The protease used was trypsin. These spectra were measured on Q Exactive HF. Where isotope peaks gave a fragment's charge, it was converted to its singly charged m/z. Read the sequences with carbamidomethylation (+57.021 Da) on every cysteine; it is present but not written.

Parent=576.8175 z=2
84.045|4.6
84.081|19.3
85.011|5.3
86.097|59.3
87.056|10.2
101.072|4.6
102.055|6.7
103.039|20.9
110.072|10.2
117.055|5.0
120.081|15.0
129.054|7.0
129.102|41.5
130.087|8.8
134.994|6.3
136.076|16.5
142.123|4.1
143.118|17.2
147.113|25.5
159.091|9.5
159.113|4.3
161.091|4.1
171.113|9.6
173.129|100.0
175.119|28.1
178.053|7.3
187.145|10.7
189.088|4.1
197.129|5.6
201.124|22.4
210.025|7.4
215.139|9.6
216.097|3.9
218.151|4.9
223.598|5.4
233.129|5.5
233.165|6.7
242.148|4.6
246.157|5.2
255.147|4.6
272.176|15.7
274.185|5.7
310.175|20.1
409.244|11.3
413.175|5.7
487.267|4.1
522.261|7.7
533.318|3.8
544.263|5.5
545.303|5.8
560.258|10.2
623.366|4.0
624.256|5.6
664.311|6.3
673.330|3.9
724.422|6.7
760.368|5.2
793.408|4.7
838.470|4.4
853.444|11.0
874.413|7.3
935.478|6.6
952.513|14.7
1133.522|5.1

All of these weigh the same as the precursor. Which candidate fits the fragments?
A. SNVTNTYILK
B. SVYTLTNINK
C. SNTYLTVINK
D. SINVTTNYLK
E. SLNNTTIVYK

The answer is SLNNTTIVYK, option E.

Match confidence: near certain
Assigned peaks: imm(K-NH3) (84.081), imm(L/I) (86.097), imm(N) (87.056), y1-H2O (129.102), y1-NH3 (130.087), imm(Y) (136.076), y1 (147.113), a2 (173.129), int(TI-CO) (187.145), int(TI-H2O) (197.129), b2 (201.124), int(TI) (215.139), int(NT) (216.097), y2 (310.175), y3 (409.244), y5 (623.366), y6 (724.422), y7 (838.470), y8-NH3 (935.478), y8 (952.513)